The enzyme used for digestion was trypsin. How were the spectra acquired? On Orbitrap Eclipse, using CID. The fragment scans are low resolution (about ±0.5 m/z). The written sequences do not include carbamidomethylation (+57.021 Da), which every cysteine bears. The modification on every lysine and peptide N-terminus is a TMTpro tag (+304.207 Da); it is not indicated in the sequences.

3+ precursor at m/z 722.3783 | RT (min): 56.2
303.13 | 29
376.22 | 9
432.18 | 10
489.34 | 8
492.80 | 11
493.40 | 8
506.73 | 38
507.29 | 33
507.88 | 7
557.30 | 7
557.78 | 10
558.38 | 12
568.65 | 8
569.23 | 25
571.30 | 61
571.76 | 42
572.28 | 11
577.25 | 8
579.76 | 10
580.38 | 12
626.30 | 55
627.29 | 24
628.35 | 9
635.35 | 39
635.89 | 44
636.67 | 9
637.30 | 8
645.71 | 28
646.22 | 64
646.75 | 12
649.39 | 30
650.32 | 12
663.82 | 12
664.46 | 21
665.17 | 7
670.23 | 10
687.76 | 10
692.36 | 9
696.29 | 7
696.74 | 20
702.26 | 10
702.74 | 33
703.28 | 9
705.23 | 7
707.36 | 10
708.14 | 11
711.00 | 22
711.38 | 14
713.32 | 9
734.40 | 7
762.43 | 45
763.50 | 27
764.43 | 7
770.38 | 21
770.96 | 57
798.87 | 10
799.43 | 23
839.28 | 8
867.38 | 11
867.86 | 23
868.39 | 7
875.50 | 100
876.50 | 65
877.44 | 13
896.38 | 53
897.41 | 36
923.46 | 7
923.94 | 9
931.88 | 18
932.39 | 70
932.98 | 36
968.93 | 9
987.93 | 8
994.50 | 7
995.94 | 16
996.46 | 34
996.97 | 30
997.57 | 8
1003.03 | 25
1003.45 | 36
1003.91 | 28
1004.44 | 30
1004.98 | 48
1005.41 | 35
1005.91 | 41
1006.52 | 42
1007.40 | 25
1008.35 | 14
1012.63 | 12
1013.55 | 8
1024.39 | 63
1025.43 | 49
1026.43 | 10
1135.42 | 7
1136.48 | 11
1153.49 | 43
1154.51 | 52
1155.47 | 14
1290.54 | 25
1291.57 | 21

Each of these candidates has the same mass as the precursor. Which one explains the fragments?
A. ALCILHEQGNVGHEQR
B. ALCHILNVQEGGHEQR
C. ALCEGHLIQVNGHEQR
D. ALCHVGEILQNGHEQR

Answer: A

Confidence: 99%
Assignments: y2 303.13 | b1 376.22 | y3 432.18 | b2 489.34 | b6(2+) 506.73 | y4 569.23 | b7(2+) 571.30 | y10(2+) 577.25 | y5 626.30 | y5 13C 627.29 | b8(2+) 635.35 | y11(2+) 646.22 | b3 649.39 | b3 13C 650.32 | b9(2+) 663.82 | y12(2+) 702.74 | y6-H2O 707.36 | a4 734.40 | b4 762.43 | b4 13C 763.50 | b11(2+) 770.38 | b12(2+) 799.43 | y7 839.28 | b13(2+) 867.38 | b5 875.50 | b5 13C 876.50 | y8 896.38 | y8 13C 897.41 | b14(2+) 932.39 | b6-H2O 994.50 | b15(2+) 996.46 | b6 1012.63 | b6 13C 1013.55 | y9 1024.39 | y9 13C 1025.43 | y10-H2O 1135.42 | y10-NH3 1136.48 | y10 1153.49 | y11 1290.54 | y11 13C 1291.57